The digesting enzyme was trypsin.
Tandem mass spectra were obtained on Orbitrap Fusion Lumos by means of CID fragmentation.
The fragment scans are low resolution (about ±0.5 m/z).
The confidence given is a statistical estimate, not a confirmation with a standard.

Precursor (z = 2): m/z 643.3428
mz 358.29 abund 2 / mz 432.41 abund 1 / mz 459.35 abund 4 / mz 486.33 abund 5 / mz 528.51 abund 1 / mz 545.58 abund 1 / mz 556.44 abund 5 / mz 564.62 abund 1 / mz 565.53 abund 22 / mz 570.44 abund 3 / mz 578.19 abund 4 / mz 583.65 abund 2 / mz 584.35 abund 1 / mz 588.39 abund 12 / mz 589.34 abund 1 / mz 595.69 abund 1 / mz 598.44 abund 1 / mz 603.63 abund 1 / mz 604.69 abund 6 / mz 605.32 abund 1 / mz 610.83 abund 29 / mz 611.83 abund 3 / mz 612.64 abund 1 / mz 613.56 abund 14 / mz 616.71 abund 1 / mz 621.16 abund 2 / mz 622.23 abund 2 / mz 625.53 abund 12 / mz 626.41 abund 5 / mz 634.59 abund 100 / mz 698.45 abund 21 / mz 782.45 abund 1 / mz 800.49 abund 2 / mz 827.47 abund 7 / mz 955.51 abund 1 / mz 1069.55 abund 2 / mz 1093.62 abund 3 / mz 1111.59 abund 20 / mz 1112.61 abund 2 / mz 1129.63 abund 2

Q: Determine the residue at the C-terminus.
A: R, that is, arginine.

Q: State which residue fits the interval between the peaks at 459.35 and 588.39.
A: The gap is 129.04, which matches glutamate (E), residue mass 129.04.

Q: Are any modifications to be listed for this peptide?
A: Yes, the following: a TMT 6/10/11-plex tag on the N-terminus.

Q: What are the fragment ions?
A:
ion	m/z
precursor-H2O++	634.59
b3-H2O+	565.53
b4+	698.45
b7+	1111.59
y4+	588.39
b5+	827.47
b7++	556.44
b2+	486.33
y3+	459.35
y4-H2O+	570.44
b7-H2O+	1093.62
b7+ M+1	1112.61
y4+ M+1	589.34
b6+	955.51

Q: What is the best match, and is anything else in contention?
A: (+229.16)-QQPDEQRR
Reliability: 0.99

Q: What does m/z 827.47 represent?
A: Ion: b5+. m/z: 827.47. Corresponds to the first 5 residues (QQPDE), charge 1+.

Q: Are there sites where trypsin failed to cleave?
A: Cleavage did not occur after R7; the total is 1.

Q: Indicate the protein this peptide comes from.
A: Heterogeneous nuclear ribonucleoprotein L (HNRNPL, P14866), residues 20 to 27.